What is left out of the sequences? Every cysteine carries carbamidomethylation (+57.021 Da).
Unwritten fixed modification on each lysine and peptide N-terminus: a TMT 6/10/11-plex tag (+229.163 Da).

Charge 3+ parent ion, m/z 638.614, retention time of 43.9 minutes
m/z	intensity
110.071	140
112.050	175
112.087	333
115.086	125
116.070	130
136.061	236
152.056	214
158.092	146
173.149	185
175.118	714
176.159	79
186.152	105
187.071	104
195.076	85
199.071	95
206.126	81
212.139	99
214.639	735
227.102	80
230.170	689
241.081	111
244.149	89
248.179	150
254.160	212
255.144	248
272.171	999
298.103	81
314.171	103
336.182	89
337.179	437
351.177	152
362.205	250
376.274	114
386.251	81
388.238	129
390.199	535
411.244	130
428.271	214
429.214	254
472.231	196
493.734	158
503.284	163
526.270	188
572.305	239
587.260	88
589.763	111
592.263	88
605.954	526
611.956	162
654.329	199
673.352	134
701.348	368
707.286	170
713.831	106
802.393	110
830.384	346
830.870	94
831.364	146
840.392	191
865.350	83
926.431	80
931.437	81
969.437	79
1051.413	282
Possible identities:
- CLS[Phospho]EEEGEQDRPR (99%)
Modifications: phosphorylation on S3
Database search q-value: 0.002
Species: Homo sapiens
Observed mass: 1912.820 Da
Cleavage: one end was not made by the enzyme
Peak assignments:
* 175.118 = y1
* 272.171 = y2
* 428.271 = y3
* 214.639 = y3++
* 336.182 = y5++
* 429.214 = y7++
* 493.734 = y8++
* 390.199 = b1
* 503.284 = b2
* 158.092 = y1-NH3
* 254.160 = y2-H2O
* 255.144 = y2-NH3
* 411.244 = y3-NH3
* 206.126 = y3-NH3++
* 526.270 = y4-NH3
* 654.329 = y5-NH3
* 840.392 = y7-NH3
* 969.437 = y8-NH3
* 713.831 = y12-H3PO4++
* 572.305 = b3-H3PO4
* 701.348 = b4-H3PO4
* 830.384 = b5-H3PO4
* 362.205 = a1
* 605.954 = p-H3PO4+++
* 187.071 = EG internal
* 112.087 = imm(R-NH3)
* 230.170 = whole tag

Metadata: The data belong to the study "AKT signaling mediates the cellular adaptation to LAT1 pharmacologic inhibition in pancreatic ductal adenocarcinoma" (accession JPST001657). Sample organism: Homo sapiens. The study asks how pancreatic cancer cells adapt to pharmacologic inhibition of the amino acid transporter LAT1. MIA PaCa-2 cells were treated with the LAT1 inhibitor JPH203, and a second experiment combined it with the AKT inhibitor MK-2206. Each experiment is one TMT-multiplexed set: the phosphoproteomics set was enriched by IMAC and run as several fractions, and the combination set was run as two runs. The peptides come from proteins digested with trypsin. MS used: Q Exactive.